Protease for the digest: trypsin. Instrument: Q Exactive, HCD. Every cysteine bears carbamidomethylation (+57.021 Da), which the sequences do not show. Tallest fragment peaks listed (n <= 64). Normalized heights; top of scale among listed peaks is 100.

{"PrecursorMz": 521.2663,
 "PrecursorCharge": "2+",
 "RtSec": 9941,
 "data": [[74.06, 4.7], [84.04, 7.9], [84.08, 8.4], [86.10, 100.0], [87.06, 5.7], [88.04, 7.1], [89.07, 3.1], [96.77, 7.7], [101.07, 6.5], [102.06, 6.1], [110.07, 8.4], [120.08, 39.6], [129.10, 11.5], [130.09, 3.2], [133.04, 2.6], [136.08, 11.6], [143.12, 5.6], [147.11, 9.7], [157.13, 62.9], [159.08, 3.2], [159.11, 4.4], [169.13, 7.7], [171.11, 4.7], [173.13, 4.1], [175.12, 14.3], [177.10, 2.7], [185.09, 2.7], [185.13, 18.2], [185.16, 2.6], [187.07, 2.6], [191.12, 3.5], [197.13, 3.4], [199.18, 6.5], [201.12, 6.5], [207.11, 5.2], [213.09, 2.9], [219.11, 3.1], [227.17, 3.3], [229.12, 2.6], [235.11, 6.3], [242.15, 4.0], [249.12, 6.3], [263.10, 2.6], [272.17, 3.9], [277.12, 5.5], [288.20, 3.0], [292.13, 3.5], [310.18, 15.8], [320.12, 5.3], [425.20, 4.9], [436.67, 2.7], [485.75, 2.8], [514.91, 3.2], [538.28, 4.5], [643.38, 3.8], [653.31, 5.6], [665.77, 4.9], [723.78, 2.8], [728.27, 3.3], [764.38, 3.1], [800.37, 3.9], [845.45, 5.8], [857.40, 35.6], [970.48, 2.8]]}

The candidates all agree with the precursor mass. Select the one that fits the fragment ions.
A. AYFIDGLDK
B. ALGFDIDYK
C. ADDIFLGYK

Result: B, ALGFDIDYK. A count of matched b and y ions gives 4 for A, 10 for B and 5 for C.

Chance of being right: 0.99
Ions assigned: immonium K-NH3 84.08, immonium L/I 86.10, immonium D 88.04, immonium F 120.08, y1-H2O 129.10, y1-NH3 130.09, immonium Y 136.08, internal LG-CO 143.12, y1 147.11, a2 157.13, internal LG 171.11, b2 185.13, internal DI-CO 201.12, internal DI 229.12, internal FD-CO 235.11, b3 242.15, internal FD 263.10, y2 310.18, internal GFD 320.12, y3 425.20, y4 538.28, y5 653.31, y6 800.37, y7 857.40, y8 970.48